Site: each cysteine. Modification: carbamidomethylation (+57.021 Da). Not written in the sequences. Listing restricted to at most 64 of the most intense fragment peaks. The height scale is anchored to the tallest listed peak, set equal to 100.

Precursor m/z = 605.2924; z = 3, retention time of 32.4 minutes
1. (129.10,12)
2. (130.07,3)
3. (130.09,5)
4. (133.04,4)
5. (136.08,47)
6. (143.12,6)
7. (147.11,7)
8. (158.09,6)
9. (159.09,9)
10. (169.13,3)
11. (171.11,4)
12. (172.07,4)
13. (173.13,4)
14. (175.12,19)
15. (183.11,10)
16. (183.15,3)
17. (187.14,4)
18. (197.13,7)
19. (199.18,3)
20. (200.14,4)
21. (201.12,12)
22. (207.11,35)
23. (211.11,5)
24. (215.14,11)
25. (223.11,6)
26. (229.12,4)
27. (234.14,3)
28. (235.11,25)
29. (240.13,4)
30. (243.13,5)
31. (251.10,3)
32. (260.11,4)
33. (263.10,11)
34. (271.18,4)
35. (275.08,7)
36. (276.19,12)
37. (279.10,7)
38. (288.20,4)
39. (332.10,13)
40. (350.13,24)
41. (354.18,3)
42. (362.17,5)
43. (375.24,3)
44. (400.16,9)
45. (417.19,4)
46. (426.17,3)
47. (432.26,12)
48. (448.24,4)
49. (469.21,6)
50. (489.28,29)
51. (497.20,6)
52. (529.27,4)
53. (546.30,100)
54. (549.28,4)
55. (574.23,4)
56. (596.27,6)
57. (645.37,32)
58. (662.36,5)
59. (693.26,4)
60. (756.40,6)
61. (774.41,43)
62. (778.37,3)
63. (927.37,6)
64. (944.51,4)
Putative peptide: AYDFVCNGIEVGGGSLR [very strong, 99%]
Modified residues: only the fixed ones; Elemental formula: C78H120N22O26S; Calculated monoisotopic mass: 1812.8465 Da; Precursor error: +4.9 ppm; Bond coverage: 14 of 16; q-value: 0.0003; Stretches of unproven order: A1-Y2, C6-N7
Fragment matches: 133.04 -> imm. C(cam), 136.08 -> imm. Y, 143.12 -> int(GI-28), 158.09 -> y(1)-17, 171.11 -> int(GI), 172.07 -> int(NG), 173.13 -> int(SL-28), 175.12 -> y(1), 183.11 -> int(SL-18), 201.12 -> int(SL), 207.11 -> a(2), 211.11 -> int(EV-18), 215.14 -> int(IE-28), 229.12 -> int(EV), 235.11 -> b(2), 243.13 -> int(IE), 251.10 -> int(YD-28), 260.11 -> int(VC), 263.10 -> int(DF), 271.18 -> y(2)-17, 275.08 -> int(CN), 279.10 -> int(YD), 288.20 -> y(2), 332.10 -> int(CNG), 350.13 -> b(3), 362.17 -> int(DFV), 375.24 -> y(3), 426.17 -> int(YDF), 432.26 -> y(4), 469.21 -> a(4), 489.28 -> y(5), 497.20 -> b(4), 529.27 -> y(6)-17, 546.30 -> y(6), 596.27 -> b(5), 645.37 -> y(7), 756.40 -> y(8)-18, 774.41 -> y(8), 927.37 -> b(8), 944.51 -> y(10)

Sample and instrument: Digestion of the proteins employed trypsin. Peptides were fragmented with HCD and the spectra were recorded on Q Exactive.